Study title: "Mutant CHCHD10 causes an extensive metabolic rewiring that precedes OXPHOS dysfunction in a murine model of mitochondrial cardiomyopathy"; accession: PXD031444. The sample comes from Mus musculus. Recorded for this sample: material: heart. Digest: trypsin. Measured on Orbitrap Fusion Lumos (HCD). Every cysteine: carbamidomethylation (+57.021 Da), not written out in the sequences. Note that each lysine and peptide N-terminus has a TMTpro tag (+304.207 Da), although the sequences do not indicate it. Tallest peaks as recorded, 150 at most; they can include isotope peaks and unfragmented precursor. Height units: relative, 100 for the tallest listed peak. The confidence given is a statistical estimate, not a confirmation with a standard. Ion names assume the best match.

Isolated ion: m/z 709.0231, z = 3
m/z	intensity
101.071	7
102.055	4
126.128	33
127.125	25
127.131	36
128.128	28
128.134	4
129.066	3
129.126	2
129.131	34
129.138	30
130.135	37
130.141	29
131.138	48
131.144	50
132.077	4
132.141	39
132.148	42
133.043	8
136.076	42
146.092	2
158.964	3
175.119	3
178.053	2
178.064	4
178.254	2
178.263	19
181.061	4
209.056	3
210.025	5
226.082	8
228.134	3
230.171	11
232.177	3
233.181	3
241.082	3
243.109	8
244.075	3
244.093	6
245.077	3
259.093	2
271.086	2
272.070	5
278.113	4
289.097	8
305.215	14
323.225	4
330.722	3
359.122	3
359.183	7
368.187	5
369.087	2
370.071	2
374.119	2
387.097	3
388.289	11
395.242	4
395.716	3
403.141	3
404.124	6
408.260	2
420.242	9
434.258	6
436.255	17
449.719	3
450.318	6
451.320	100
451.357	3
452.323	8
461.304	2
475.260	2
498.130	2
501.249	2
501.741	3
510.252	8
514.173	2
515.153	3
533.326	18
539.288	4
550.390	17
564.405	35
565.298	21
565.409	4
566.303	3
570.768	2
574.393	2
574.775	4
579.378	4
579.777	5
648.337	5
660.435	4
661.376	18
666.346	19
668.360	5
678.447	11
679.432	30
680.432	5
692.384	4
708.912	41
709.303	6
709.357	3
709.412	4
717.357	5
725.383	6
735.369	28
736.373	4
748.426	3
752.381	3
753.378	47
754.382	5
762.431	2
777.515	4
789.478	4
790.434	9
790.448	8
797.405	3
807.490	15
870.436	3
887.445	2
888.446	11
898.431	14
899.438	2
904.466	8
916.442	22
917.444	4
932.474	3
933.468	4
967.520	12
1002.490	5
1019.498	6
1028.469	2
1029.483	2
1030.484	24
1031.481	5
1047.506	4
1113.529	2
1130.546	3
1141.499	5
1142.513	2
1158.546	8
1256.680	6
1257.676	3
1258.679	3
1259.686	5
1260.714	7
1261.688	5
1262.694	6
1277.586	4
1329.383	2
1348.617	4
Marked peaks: 451.32 y1 +K, 564.41 y2 +L, 679.43 y3 +D, 807.49 y4 +Q, 967.52 y5 +C, 436.26 b1 +M, 565.30 b2 +E, 666.35 b3 +T, 753.38 b4 +S, 916.44 b5 +Y, 1030.48 b6 +N, 1158.55 b7 +Q, 789.48 y4-H2O, 395.24 y4-H2O++, 475.26 y5-H2O++, 539.29 y6-H2O++, 648.34 b3-H2O, 735.37 b4-H2O, 898.43 b5-H2O, 408.26 a1, 725.38 a4, 888.45 a5, 1002.49 a6, 1130.55 a7, 243.11 int NQ, 244.09 int QD, 278.11 int YN, 289.10 int QC, 403.14 int NQC, 404.12 int CQD, 101.07 immonium Q, 102.06 immonium E, 133.04 immonium C(cam), 136.08 immonium Y, 305.22 tag ion, 126.13 reporter, 127.13 reporter, 127.13 reporter, 128.13 reporter, 128.13 reporter, 129.13 reporter, 129.13 reporter, 129.14 reporter, 130.14 reporter, 130.14 reporter, 131.14 reporter, 131.14 reporter, 132.14 reporter, 132.15 reporter, 452.32 y1 M+1, 565.41 y2 M+1, 566.30 b2 M+1, 680.43 y3 M+1, 736.37 b4-H2O M+1, 754.38 b4 M+1, 899.44 b5-H2O M+1, 917.44 b5 M+1, 1031.48 b6 M+1
ID: METSYNQCQDLK
Match confidence: 0.99
Lower-ranked matches: -
Calculated monoisotopic mass: 2124.0477 Da | Error: -0.1 ppm | Cleavages seen: 11 of 11 | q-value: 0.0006 | Source protein: CAP-Gly domain-containing linker protein 1 (Clip1, Q922J3) | Position in protein: 968-979 | Organism: Mus musculus
Another precursor seems to contribute: DIQENDEEAVQVK, 3+, precursor 709.05. Ions: 533.33 b2, 550.39 y2, 678.45 y3, 777.52 y4, 904.47 b5, 1019.50 b6, 1277.59 b8, 1348.62 b9